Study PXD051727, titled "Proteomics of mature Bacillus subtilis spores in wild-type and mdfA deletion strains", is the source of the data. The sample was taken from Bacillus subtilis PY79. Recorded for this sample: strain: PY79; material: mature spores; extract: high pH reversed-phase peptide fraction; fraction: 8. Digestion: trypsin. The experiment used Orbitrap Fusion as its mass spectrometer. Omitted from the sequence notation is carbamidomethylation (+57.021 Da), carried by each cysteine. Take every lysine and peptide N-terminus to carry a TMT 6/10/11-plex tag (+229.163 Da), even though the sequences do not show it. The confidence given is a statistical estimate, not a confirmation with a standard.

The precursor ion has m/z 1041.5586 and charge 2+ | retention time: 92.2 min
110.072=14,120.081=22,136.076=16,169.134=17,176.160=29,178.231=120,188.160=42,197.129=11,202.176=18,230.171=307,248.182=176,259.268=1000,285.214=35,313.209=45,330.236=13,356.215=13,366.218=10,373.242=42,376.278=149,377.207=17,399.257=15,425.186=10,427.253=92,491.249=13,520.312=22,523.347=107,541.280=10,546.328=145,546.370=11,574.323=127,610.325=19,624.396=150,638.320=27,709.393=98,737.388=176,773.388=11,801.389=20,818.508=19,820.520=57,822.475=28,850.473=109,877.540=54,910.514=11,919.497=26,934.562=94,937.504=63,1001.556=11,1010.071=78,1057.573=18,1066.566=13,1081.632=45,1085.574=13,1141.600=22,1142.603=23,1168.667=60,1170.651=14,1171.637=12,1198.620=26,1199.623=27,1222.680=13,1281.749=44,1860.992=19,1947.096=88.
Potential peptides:
* M[Oxidation]NFYLSFGGPVTFK	0.99
Modified residues: oxidation on M1
Mass error: -1.7 ppm
Share of listed intensity explained: 46%
Backbone bonds with an ion: 12 of 13
Source protein: Uncharacterized metal-dependent hydrolase YabD (yabD, P37545)
Residues: 168-181
Measured neutral mass: 2081.103 Da
Residues the ladder does not order: P10-V11
Fragment ions:
230.171 cleaved tag
737.388 b4-CH4SO
624.396 y3
376.278 y1
574.323 b3-CH4SO
850.473 b5-CH4SO
523.347 y2
934.562 y7
427.253 b2-CH4SO
937.504 b6-CH4SO
1168.667 y9
820.520 y5
877.540 y6
1081.632 y8
1281.749 y10
1199.623 b9-CH4SO isotope
638.320 b3
1198.620 b9-CH4SO
1142.603 b8-CH4SO isotope
1141.600 b8-CH4SO
120.081 immonium F
801.389 b4
610.325 a3
377.207 b1
136.076 immonium Y
491.249 b2
773.388 a4
425.186 int. NFY